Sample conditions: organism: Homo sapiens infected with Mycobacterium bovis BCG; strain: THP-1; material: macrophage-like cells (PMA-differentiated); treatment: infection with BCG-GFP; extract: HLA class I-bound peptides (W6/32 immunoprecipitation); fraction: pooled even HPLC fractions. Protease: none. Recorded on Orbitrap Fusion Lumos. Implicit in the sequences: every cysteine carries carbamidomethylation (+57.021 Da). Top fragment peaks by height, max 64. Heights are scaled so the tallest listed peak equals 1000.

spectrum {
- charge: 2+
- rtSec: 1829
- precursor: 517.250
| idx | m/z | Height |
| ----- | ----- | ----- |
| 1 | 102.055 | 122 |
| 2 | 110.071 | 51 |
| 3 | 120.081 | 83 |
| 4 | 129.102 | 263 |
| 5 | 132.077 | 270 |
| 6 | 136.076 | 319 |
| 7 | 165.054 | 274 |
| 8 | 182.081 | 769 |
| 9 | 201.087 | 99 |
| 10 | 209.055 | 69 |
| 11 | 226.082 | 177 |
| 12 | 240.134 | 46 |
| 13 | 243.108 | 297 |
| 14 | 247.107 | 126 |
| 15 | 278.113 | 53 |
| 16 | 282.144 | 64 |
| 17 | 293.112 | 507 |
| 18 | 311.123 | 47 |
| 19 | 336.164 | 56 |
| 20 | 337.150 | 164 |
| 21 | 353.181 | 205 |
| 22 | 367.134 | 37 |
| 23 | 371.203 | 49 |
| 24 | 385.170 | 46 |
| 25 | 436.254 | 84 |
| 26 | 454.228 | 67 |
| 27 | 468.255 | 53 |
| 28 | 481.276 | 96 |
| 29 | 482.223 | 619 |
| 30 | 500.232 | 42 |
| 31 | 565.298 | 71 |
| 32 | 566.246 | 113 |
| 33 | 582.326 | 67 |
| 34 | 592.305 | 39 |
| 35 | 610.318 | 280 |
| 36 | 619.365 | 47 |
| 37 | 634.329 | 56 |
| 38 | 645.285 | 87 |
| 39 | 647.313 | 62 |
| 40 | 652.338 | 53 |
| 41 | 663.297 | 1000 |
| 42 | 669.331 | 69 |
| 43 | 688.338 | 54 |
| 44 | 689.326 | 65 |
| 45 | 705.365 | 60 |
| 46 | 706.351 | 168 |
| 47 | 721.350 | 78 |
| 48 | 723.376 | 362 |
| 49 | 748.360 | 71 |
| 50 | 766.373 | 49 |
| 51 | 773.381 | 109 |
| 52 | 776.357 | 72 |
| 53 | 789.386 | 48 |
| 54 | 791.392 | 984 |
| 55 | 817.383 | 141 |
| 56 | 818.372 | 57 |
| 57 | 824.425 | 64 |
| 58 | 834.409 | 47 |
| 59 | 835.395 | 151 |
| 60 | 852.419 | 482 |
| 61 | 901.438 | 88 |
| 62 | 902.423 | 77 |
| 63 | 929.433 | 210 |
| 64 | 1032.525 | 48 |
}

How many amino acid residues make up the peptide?
Peptide length = 9 residues.

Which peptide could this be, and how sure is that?
#1 NQKPPSAEY (very high)

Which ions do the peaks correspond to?
y6 at 663.297 | y7 at 791.392 | y1 at 182.081 | int. PPSAE at 482.223 | y2-H2O at 293.112 | b8 at 852.419 | b7 at 723.376 | imm. Y at 136.076 | b2 at 243.108 | int. PPSA at 353.181 | b2-NH3 at 226.082 | b7-NH3 at 706.351 | b8-NH3 at 835.395 | imm. E at 102.055 | y5 at 566.246 | y7-H2O at 773.381 | int. AE at 201.087 | y8-H2O at 901.438 | y6-H2O at 645.285 | y8-NH3 at 902.423 | int. PPS at 282.144 | a8 at 824.425 | b7-H2O at 705.365 | b6-H2O at 634.329 | b4 at 468.255 | b6 at 652.338 | b3 at 371.203 | b8-H2O at 834.409 | y2 at 311.123 | int. PSAE at 385.170